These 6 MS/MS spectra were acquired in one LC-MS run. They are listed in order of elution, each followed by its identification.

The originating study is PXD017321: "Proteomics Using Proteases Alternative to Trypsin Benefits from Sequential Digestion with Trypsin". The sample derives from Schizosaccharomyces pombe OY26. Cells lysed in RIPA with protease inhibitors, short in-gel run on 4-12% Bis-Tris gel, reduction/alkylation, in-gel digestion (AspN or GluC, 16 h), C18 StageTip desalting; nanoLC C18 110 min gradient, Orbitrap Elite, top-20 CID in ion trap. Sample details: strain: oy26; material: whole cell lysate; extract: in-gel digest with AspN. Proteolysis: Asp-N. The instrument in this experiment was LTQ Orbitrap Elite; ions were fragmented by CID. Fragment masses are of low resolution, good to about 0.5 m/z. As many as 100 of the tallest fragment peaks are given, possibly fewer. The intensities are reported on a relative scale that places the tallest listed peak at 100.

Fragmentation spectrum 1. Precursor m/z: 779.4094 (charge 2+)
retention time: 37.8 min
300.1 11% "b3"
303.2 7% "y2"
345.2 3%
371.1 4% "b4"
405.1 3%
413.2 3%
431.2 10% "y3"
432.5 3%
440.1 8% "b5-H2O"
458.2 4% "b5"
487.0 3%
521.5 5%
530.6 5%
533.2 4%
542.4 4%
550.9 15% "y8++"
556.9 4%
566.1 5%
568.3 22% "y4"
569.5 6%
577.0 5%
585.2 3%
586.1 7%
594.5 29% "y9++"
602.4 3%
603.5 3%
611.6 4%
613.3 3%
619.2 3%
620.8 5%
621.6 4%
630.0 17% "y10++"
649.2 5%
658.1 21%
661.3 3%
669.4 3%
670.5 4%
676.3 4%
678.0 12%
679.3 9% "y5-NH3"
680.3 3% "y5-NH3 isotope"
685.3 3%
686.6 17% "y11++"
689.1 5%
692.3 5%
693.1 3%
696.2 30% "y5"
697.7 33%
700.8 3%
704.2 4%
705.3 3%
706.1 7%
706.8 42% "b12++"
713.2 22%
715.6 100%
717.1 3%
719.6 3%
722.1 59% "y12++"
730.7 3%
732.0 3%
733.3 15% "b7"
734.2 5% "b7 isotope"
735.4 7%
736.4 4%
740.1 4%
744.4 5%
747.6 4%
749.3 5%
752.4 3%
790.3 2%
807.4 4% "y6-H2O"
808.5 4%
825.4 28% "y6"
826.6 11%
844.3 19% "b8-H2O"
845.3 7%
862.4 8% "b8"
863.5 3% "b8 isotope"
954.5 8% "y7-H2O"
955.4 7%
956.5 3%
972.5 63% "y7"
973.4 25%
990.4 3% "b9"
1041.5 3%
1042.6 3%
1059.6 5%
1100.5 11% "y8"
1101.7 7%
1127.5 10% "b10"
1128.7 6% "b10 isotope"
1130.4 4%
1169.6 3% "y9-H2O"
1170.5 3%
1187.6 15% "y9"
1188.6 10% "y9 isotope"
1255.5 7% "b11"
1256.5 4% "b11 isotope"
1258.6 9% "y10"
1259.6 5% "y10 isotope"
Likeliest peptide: DALASKFEQHQRK [99%]
Theoretical neutral mass: 1556.8059 Da | Explained intensity: 53% | Protein: Putative glutamine-dependent NAD(+) synthetase (SPCC553.02, O74940) | Order not shown by the fragments: none

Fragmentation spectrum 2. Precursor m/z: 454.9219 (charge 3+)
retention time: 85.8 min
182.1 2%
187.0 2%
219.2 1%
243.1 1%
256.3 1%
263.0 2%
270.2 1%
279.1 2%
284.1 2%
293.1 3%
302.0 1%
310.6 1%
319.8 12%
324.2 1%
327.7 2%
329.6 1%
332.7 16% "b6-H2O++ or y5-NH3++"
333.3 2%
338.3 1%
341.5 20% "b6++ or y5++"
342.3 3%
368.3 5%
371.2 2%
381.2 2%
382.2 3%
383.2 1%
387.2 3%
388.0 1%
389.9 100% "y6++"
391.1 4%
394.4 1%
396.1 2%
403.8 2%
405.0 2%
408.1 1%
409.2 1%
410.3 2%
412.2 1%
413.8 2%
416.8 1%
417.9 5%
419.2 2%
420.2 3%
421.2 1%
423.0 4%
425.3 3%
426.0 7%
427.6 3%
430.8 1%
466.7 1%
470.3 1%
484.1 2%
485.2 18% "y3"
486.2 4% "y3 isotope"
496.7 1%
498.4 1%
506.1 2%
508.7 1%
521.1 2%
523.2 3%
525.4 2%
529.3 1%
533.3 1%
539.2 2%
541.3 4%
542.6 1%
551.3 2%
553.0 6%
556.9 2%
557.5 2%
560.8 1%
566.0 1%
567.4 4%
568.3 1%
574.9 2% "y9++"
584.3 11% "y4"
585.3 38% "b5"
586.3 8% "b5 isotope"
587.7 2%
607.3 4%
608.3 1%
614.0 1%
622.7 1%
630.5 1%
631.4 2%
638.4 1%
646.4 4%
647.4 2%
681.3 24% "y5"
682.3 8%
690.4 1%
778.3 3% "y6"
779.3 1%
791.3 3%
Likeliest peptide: DVRITPPVFRY [99%]
Theoretical neutral mass: 1361.7456 Da | Explained intensity: 57% | Protein: Large ribosomal subunit protein mL58 (mrpl20, O94723) | Order not shown by the fragments: D1-V2, R3-T5, F9-Y11

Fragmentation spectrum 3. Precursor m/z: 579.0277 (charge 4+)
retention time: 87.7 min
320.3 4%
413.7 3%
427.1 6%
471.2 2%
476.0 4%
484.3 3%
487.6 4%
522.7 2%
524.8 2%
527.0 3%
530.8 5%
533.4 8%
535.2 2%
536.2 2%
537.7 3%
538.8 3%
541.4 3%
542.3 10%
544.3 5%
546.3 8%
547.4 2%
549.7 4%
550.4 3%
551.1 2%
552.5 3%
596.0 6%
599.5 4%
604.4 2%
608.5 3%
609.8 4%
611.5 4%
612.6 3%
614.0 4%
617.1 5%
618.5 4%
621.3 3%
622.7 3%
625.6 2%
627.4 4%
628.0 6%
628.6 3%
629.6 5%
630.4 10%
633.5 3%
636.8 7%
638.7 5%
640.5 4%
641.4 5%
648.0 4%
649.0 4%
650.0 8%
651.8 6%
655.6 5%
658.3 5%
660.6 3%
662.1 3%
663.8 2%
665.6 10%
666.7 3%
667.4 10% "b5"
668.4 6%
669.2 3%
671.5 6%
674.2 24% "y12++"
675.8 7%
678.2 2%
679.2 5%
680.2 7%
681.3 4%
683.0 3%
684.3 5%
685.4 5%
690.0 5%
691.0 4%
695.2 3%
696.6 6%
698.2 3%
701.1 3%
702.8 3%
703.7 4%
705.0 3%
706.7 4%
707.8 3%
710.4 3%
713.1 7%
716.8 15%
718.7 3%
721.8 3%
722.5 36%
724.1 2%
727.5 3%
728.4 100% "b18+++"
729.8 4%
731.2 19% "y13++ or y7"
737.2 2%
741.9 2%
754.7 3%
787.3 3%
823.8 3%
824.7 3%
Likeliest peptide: DWHEVWNNSEERKAISAEL [98%]
Theoretical neutral mass: 2312.0822 Da | Explained intensity: 26% | Protein: Brefeldin A resistance protein (bfr1, P41820) | Order not shown by the fragments: D1-V5, W6-N7, N8-E18

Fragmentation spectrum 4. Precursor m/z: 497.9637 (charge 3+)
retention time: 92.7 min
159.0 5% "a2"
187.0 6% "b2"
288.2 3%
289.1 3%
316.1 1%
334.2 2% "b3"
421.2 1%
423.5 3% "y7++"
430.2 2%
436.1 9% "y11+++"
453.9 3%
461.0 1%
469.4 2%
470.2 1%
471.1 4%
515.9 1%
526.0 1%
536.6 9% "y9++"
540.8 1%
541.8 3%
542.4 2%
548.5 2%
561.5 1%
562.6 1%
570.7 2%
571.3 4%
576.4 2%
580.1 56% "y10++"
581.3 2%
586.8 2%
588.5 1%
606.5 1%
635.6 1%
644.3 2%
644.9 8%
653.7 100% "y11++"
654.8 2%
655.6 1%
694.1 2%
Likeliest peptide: DAFSILSLIKKEK [90%]
Theoretical neutral mass: 1490.8708 Da | Explained intensity: 75% | Protein: UDP-glucose:glycoprotein glucosyltransferase (gpt1, Q09140) | Order not shown by the fragments: D1-A2, S7-K13

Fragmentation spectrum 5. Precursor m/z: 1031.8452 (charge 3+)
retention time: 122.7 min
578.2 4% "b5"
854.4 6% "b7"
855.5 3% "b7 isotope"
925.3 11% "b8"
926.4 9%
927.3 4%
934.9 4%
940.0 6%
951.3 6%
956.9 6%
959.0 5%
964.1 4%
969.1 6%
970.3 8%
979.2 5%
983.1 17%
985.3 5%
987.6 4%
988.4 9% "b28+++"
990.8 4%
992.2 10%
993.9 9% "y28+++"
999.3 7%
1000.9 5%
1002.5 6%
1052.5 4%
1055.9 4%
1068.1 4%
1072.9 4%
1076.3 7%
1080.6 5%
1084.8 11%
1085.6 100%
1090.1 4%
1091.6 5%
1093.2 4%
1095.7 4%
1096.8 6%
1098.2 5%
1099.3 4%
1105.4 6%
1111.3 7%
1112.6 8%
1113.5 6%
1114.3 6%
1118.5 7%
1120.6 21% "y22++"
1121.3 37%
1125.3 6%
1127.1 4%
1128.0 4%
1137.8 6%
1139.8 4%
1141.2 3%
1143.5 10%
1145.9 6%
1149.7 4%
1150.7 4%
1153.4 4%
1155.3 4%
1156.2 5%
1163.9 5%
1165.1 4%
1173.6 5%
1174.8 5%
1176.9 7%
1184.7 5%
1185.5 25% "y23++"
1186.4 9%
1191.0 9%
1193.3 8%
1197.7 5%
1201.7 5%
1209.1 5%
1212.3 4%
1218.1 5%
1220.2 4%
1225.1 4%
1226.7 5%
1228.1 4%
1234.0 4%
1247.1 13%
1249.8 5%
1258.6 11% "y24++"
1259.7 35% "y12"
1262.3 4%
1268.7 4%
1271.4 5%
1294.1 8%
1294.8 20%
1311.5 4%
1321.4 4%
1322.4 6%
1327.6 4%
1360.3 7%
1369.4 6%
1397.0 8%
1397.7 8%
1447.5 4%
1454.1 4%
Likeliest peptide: DLFMAFEAPSTNNAEPVKARSATDDLLGL [90%]
Theoretical neutral mass: 3092.5125 Da | Explained intensity: 17% | Protein: AP-1 complex subunit beta-1 (apl2, O43079) | Order not shown by the fragments: L2-A5, P9-V17, K18-G28

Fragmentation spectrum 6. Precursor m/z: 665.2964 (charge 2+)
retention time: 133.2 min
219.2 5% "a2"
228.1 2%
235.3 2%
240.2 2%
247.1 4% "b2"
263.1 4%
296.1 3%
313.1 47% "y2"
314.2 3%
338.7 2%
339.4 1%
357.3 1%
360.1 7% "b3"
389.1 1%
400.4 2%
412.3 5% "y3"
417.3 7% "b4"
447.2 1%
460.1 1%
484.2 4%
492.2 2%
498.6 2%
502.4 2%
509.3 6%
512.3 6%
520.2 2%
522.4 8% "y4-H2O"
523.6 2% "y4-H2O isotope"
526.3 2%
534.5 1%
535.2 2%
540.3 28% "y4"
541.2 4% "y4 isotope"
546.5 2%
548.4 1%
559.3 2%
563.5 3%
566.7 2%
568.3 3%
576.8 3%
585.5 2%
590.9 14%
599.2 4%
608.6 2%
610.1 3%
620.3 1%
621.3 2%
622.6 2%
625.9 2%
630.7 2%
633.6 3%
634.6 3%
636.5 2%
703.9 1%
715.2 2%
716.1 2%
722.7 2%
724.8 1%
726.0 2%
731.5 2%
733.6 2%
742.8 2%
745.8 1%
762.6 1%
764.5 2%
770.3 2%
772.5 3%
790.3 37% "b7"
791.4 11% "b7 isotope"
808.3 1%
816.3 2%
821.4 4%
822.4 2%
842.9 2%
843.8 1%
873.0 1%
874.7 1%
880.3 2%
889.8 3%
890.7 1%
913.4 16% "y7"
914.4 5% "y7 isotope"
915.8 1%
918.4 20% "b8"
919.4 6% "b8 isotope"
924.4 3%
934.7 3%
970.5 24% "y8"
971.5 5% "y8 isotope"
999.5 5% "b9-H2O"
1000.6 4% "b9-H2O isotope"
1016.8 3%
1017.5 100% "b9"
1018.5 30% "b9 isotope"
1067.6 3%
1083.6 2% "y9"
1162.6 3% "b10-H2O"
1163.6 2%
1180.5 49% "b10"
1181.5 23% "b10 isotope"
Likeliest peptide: DMLGPFEQVYM [99%]
Theoretical neutral mass: 1328.5781 Da | Explained intensity: 72% | Protein: Probable DNA-directed RNA polymerase I subunit RPA2 (rpa2, Q9P7X8) | Order not shown by the fragments: D1-M2, P5-E7